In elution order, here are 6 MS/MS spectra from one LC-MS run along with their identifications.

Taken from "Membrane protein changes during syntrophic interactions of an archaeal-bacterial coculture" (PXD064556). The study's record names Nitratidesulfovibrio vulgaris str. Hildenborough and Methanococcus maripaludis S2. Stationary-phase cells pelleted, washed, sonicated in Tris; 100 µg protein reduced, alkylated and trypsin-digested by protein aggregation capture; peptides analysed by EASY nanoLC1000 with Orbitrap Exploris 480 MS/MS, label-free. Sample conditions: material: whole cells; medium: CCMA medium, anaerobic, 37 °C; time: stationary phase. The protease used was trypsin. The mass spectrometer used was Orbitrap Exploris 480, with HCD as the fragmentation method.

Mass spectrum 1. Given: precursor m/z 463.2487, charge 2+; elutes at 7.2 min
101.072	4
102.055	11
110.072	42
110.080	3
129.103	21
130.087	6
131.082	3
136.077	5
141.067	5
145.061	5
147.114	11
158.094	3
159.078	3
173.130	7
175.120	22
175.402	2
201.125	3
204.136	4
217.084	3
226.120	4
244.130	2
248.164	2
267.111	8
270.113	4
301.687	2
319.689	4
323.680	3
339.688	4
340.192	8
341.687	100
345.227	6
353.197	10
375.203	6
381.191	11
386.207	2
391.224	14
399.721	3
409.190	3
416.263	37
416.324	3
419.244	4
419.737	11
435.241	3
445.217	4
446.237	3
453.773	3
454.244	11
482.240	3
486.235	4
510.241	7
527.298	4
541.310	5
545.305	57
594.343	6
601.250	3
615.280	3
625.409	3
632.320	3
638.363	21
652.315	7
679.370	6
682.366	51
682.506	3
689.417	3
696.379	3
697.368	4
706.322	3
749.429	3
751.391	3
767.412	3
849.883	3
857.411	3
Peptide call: SGVHEAAVR - 99%
Fragment matches:
  102.055 immonium E
  110.072 immonium H
  145.061 b(2)
  158.094 y(1)-NH3
  175.120 y(1)
  226.120 b(3)-H2O
  244.130 b(3)
  267.111 int HE
  341.687 y(6)++
  345.227 y(3)
  353.197 a(4)
  381.191 b(4)
  391.224 y(7)++
  416.263 y(4)
  419.737 y(8)++
  454.244 p-H2O++
  482.240 a(5)
  510.241 b(5)
  527.298 y(5)-H2O
  545.305 y(5)
  652.315 b(7)
  682.366 y(6)

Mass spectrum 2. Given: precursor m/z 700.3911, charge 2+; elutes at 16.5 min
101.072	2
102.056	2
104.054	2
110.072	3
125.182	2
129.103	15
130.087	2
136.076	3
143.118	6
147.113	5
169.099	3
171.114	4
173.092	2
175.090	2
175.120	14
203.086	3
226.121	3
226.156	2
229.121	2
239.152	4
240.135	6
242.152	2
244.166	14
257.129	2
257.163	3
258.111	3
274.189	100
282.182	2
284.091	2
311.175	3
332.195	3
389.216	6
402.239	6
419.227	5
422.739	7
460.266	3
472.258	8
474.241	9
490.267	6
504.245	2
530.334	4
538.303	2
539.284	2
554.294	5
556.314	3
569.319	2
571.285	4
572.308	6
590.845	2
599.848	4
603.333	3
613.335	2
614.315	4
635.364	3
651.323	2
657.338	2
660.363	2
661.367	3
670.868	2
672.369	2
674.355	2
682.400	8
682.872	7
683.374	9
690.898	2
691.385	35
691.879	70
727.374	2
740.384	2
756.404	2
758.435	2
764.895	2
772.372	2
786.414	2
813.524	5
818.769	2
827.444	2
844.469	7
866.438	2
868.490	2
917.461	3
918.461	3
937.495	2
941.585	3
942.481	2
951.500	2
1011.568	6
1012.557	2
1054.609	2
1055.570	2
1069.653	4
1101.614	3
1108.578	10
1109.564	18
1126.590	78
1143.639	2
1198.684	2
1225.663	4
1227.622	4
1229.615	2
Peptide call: QKALDAIRDDVR - 99%
Fragment matches:
  101.072 a(1)
  175.120 y(1)
  229.121 int LD
  239.152 b(2)-H2O
  240.135 b(2)-NH3
  257.163 b(2)
  274.189 y(2)
  311.175 b(3)-NH3
  389.216 y(3)
  422.739 y(7)++
  504.245 y(4)
  538.303 b(5)-H2O
  539.284 b(5)-NH3
  556.314 b(5)
  613.335 b(11)++
  691.385 p-H2O++
  691.879 p-NH3++
  756.404 y(6)-NH3
  827.444 y(7)-NH3
  844.469 y(7)
  1011.568 b(9)
  1108.578 b(10)-H2O
  1109.564 b(10)-NH3
  1126.590 b(10)
  1225.663 b(11)
Further peaks fit a co-eluting peptide: MAEGAQLAVKPSAK (2+), giving y(1) 147.113, b(2) 203.086, y(4) 402.239, y(5) 530.334, b(8) 772.372, y(8) 813.524, y(9) 941.585, y(12) 1198.684

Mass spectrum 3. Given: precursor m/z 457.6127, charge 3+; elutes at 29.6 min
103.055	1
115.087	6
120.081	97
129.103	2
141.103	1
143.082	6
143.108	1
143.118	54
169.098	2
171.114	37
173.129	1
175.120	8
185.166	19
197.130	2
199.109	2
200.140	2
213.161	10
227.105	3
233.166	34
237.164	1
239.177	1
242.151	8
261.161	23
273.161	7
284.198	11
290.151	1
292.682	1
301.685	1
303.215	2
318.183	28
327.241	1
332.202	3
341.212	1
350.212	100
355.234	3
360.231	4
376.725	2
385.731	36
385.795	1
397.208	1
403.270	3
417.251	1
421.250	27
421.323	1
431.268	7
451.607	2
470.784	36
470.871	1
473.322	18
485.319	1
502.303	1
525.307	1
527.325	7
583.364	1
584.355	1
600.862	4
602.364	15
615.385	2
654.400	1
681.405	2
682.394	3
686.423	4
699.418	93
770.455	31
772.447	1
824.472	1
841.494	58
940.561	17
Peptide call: GLFLVAAPEGLKR - 99%
Fragment matches:
  115.087 int AA-CO
  120.081 immonium F
  141.103 int AP-CO
  143.082 int AA
  143.118 a(2)
  169.098 int AP
  171.114 b(2)
  175.120 y(1)
  185.166 int LV-CO
  199.109 int PE-CO
  200.140 y(3)-NH3++
  213.161 int LV
  227.105 int PE
  233.166 int LF-CO
  237.164 y(4)++
  242.151 int VAA
  261.161 int LF
  284.198 int LVA
  292.682 y(5)-H2O++
  301.685 y(5)++
  303.215 y(2)
  318.183 b(3)
  350.212 y(6)++
  355.234 int LVAA
  360.231 int FLV
  376.725 y(7)-H2O++
  385.731 y(7)++
  397.208 int PEGL
  403.270 a(4)
  421.250 y(8)++
  431.268 b(4)
  451.607 p-H2O+++
  470.784 y(9)++
  473.322 y(4)
  525.307 int PEGLK
  527.325 y(10)++
  583.364 b(6)-H2O
  584.355 y(5)-H2O
  600.862 y(11)++
  602.364 y(5)
  654.400 b(7)-H2O
  681.405 y(6)-H2O
  682.394 y(6)-NH3
  699.418 y(6)
  770.455 y(7)
  824.472 y(8)-NH3
  841.494 y(8)
  940.561 y(9)

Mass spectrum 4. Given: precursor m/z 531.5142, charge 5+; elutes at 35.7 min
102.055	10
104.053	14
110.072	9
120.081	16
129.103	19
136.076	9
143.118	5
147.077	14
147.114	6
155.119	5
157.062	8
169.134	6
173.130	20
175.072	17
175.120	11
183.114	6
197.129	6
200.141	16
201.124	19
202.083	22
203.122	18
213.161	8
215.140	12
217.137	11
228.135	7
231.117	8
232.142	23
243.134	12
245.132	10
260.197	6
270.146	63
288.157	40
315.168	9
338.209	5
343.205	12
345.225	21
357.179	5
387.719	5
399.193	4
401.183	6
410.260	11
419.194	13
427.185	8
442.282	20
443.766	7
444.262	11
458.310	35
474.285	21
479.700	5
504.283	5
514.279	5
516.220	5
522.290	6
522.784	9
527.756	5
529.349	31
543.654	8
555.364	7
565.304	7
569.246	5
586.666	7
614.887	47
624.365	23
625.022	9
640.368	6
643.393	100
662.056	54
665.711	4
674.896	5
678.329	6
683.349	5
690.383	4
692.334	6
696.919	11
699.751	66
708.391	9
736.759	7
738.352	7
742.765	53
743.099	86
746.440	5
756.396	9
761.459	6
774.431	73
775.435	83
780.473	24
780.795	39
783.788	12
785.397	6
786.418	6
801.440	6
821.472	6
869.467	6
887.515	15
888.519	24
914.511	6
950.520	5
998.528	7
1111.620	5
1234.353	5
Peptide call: LSNLEILLEREDPVRLHALVAPR - 99%
Fragment matches:
  102.055 immonium E
  110.072 immonium H
  173.130 a(2)
  175.120 y(1)
  183.114 b(2)-H2O
  201.124 b(2)
  315.168 b(3)
  357.179 int NLE
  401.183 int RED
  410.260 y(11)+++
  442.282 y(4)
  543.654 y(14)+++
  555.364 y(5)
  586.666 y(15)+++
  614.887 y(11)++
  624.365 y(16)+++
  662.056 y(17)+++
  699.751 y(18)+++
  742.765 y(19)+++
  743.099 y(19)+++ 13C
  746.440 y(7)-NH3

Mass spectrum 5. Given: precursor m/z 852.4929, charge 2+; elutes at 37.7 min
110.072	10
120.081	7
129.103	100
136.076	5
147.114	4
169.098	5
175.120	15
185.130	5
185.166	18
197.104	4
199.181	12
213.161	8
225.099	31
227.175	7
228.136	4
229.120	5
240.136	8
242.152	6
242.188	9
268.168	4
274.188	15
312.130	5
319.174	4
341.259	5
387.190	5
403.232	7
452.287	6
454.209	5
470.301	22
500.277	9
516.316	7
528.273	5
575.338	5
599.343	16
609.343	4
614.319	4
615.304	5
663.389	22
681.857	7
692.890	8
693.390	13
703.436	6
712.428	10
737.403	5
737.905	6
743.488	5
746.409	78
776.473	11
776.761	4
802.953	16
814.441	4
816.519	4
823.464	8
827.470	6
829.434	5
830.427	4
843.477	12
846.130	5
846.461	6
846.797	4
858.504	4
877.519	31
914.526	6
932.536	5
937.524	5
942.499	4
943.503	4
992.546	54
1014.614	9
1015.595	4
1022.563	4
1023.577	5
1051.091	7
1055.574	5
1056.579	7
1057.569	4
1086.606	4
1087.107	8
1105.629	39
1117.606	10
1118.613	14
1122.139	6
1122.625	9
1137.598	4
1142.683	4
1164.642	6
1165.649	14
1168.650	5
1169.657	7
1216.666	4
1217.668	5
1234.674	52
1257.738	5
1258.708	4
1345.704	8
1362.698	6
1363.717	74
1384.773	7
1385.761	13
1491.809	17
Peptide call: VLKEEIDTIFLEVR - 99%
Fragment matches:
  120.081 immonium F
  175.120 y(1)
  185.166 a(2)
  213.161 b(2)
  229.120 int ID
  242.188 int LK
  274.188 y(2)
  341.259 b(3)
  387.190 int KEE
  403.232 y(3)
  452.287 b(4)-H2O
  470.301 b(4)
  500.277 int LKEE
  516.316 y(4)
  599.343 b(5)
  663.389 y(5)
  712.428 b(6)
  737.403 y(12)-H2O++
  737.905 y(12)-H2O++ 13C
  746.409 y(12)++
  776.473 y(6)
  802.953 y(13)++
  843.477 p-H2O++
  877.519 y(7)
  992.546 y(8)
  1023.577 b(9)-H2O
  1105.629 y(9)
  1216.666 y(10)-H2O
  1217.668 y(10)-H2O 13C
  1234.674 y(10)
  1345.704 y(11)-H2O
  1363.717 y(11)
  1491.809 y(12)

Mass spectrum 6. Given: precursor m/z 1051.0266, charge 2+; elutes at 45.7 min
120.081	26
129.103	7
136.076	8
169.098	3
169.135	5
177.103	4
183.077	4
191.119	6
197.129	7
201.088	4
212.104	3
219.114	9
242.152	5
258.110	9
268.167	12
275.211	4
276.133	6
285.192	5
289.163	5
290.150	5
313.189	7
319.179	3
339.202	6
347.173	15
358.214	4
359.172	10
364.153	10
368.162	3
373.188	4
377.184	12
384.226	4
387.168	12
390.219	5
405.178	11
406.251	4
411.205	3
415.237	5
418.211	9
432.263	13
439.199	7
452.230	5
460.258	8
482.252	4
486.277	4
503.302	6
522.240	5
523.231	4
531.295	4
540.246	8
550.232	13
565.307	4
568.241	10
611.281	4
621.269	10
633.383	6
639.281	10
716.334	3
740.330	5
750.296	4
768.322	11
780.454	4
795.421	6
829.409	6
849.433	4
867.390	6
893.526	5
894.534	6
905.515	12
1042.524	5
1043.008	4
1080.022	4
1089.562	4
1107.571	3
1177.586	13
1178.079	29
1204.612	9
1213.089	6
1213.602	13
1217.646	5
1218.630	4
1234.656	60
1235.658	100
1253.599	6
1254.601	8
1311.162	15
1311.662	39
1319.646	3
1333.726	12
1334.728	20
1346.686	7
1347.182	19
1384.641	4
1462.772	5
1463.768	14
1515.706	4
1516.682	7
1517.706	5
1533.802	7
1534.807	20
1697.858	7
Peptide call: EAGFYAEVPEDLFNLMKK - 99%
Fragment matches:
  120.081 immonium F
  129.103 y(1)-H2O
  136.076 immonium Y
  183.077 b(2)-H2O
  201.088 b(2)
  258.110 b(3)
  275.211 y(2)
  276.133 int AGF
  364.153 int YAE
  368.162 int GFY
  377.184 a(4)
  387.168 b(4)-H2O
  405.178 b(4)
  406.251 y(3)
  439.199 int AGFY
  540.246 a(5)
  550.232 b(5)-H2O
  568.241 b(5)
  611.281 a(6)
  621.269 b(6)-H2O
  633.383 y(5)
  639.281 b(6)
  740.330 a(7)
  768.322 b(7)
  780.454 y(6)
  867.390 b(8)
  893.526 y(7)
  1042.524 p-NH3++
  1217.646 y(10)-NH3
  1234.656 y(10)
  1333.726 y(11)
  1462.772 y(12)
  1533.802 y(13)
Further peaks fit a co-eluting peptide: FAAGIAPVAPVIGDDLKMMGATNDMVLYGGR (3+), giving b(2) 219.114, y(3) 289.163, b(3) 290.150, b(4) 347.173, y(4) 452.230, b(5) 460.258, b(6) 531.295, y(7) 795.421, y(12) 1253.599, y(13) 1384.641